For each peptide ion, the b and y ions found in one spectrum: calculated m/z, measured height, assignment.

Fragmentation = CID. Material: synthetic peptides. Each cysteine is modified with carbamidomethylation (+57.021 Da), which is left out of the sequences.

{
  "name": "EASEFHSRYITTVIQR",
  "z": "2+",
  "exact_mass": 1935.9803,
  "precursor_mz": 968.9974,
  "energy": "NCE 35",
  "ions": [[416.262, 5, "y(3)"], [515.330, 5, "y(4)"], [554.246, 5, "b(9)++"], [616.378, 8, "y(5)"], [687.386, 12, "y(11)++"], [701.289, 10, "b(6)"], [711.836, 5, "b(12)++"], [717.425, 15, "y(6)"], [761.370, 95, "b(13)++"], [788.321, 2, "b(7)"], [825.442, 8, "y(13)++"], [830.509, 12, "y(7)"], [868.958, 10, "y(14)++"], [881.942, 5, "b(15)++"], [904.476, 100, "y(15)++"], [944.422, 8, "b(8)"], [993.573, 25, "y(8)"], [1107.485, 5, "b(9)"], [1220.569, 20, "b(10)"], [1236.706, 2, "y(10)"], [1422.665, 2, "b(12)"], [1521.733, 10, "b(13)"], [1634.817, 10, "b(14)"], [1762.876, 15, "b(15)"]]
}

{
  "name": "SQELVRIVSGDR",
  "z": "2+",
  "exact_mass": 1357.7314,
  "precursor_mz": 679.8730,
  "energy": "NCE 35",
  "ions": [[216.098, 8, "b(2)"], [345.140, 13, "b(3)"], [347.167, 3, "y(3)"], [401.730, 2, "y(7)++"], [413.743, 1, "b(7)++"], [434.199, 15, "y(4)"], [451.264, 3, "y(8)++"], [458.225, 6, "b(4)"], [507.806, 39, "y(9)++"], [533.268, 18, "y(5)"], [557.293, 4, "b(5)"], [572.328, 7, "y(10)++"], [636.357, 4, "y(11)++"], [646.352, 29, "y(6)"], [713.394, 13, "b(6)"], [826.478, 7, "b(7)"], [925.547, 24, "b(8)"], [1012.579, 8, "b(9)"], [1069.600, 3, "b(10)"], [1184.627, 100, "b(11)"]]
}

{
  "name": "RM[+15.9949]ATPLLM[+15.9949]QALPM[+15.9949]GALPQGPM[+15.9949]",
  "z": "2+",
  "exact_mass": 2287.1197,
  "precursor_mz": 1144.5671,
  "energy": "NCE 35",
  "ions": [[476.229, 5, "b(4)"], [545.239, 59, "y(5)"], [658.323, 10, "y(6)"], [686.365, 2, "b(6)"], [786.381, 2, "y(8)"], [799.449, 6, "b(7)"], [815.909, 1, "b(15)++"], [872.451, 3, "b(16)++"], [920.978, 3, "b(17)++"], [933.417, 2, "y(9)"], [946.485, 6, "b(8)"], [985.007, 8, "b(18)++"], [1013.518, 8, "b(19)++"], [1030.470, 100, "y(10)"], [1062.044, 6, "b(20)++"], [1074.543, 5, "b(9)"], [1214.591, 3, "y(12)"], [1258.665, 98, "b(11)"], [1342.649, 3, "y(13)"], [1489.685, 5, "y(14)"], [1502.753, 6, "b(13)"], [1559.774, 1, "b(14)"], [1602.769, 3, "y(15)"], [1630.811, 10, "b(15)"], [1715.853, 1, "y(16)"], [1743.895, 80, "b(16)"], [1812.906, 7, "y(17)"], [1969.007, 3, "b(18)"]]
}

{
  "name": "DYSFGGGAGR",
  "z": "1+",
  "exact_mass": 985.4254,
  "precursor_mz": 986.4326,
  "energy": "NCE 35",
  "ions": [[621.310, 2, "y(7)"], [708.342, 4, "y(8)"], [755.299, 1, "b(8)"], [871.406, 100, "y(9)"]]
}

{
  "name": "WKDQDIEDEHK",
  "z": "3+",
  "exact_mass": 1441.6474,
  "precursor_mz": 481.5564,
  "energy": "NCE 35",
  "ions": [[147.113, 2, "y(1)"], [158.094, 4, "b(2)++"], [207.111, 2, "y(3)++"], [215.608, 2, "b(3)++"], [264.624, 6, "y(4)++"], [284.172, 8, "y(2)"], [315.182, 5, "b(2)"], [329.146, 8, "y(5)++"], [337.151, 10, "b(5)++"], [385.688, 97, "y(6)++"], [393.693, 9, "b(6)++"], [413.214, 15, "y(3)"], [430.208, 5, "b(3)"], [443.201, 4, "y(7)++"], [458.214, 5, "b(7)++"], [507.230, 13, "y(8)++"], [515.727, 4, "b(8)++"], [528.241, 37, "y(4)"], [558.267, 2, "b(4)"], [564.744, 57, "y(9)++"], [580.249, 2, "b(9)++"], [628.791, 33, "y(10)++"], [648.778, 20, "b(10)++"], [657.284, 100, "y(5)"], [673.294, 59, "b(5)"], [770.368, 9, "y(6)"], [786.378, 6, "b(6)"], [885.395, 5, "y(7)"], [915.421, 2, "b(7)"], [1030.448, 1, "b(8)"]]
}

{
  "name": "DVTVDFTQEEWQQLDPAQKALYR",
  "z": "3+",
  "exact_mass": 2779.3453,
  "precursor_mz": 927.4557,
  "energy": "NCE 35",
  "ions": [[316.150, 5, "b(3)"], [415.219, 2, "b(4)"], [473.777, 4, "y(8)++"], [530.246, 3, "b(5)"], [531.291, 3, "y(9)++"], [587.833, 1, "y(10)++"], [650.398, 1, "y(5)"], [651.862, 2, "y(11)++"], [677.314, 3, "b(6)"], [715.891, 2, "y(12)++"], [778.457, 3, "y(6)"], [808.931, 4, "y(13)++"], [873.452, 8, "y(14)++"], [906.420, 4, "b(8)"], [937.973, 7, "y(15)++"], [946.547, 4, "y(8)"], [1002.003, 16, "y(16)++"], [1035.463, 2, "b(9)"], [1052.526, 33, "y(17)++"], [1126.061, 24, "y(18)++"], [1165.550, 1, "b(20)++"], [1174.658, 5, "y(10)"], [1183.574, 100, "y(19)++"], [1233.108, 25, "y(20)++"], [1283.632, 30, "y(21)++"], [1302.716, 1, "y(11)"]]
}

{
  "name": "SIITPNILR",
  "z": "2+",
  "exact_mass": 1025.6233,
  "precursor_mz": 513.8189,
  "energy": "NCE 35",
  "ions": [[175.119, 1, "y(1)"], [201.123, 28, "b(2)"], [288.203, 3, "y(2)"], [306.695, 9, "y(5)++"], [314.207, 17, "b(3)"], [357.219, 3, "y(6)++"], [413.761, 40, "y(7)++"], [415.255, 24, "b(4)"], [470.303, 1, "y(8)++"], [612.383, 54, "y(5)"], [713.430, 59, "y(6)"], [739.435, 3, "b(7)"], [826.515, 100, "y(7)"], [852.519, 2, "b(8)"]]
}

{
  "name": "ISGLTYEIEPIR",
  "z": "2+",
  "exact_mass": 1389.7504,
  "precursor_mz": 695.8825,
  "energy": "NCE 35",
  "ions": [[201.123, 1, "b(2)"], [258.145, 6, "b(3)"], [371.229, 8, "b(4)"], [385.256, 58, "y(3)"], [472.277, 8, "b(5)"], [510.772, 3, "y(8)++"], [514.298, 72, "y(4)"], [595.824, 6, "y(10)++"], [627.382, 45, "y(5)"], [635.340, 15, "b(6)"], [639.340, 10, "y(11)++"], [756.425, 60, "y(6)"], [764.383, 20, "b(7)"], [877.467, 28, "b(8)"], [919.488, 92, "y(7)"], [1006.509, 32, "b(9)"], [1020.536, 100, "y(8)"], [1133.620, 5, "y(9)"], [1190.642, 22, "y(10)"], [1216.646, 7, "b(11)"], [1277.674, 6, "y(11)"]]
}

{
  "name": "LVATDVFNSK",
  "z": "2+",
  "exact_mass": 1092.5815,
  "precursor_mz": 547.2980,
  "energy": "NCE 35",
  "ions": [[213.160, 24, "b(2)"], [234.145, 1, "y(2)"], [284.197, 5, "b(3)"], [348.188, 3, "y(3)"], [385.245, 4, "b(4)"], [441.222, 4, "y(8)++"], [490.756, 1, "y(9)++"], [495.256, 8, "y(4)"], [500.271, 4, "b(5)"], [594.325, 5, "y(5)"], [599.340, 4, "b(6)"], [709.352, 10, "y(6)"], [746.408, 2, "b(7)"], [810.399, 16, "y(7)"], [860.451, 1, "b(8)"], [881.436, 100, "y(8)"], [980.505, 2, "y(9)"]]
}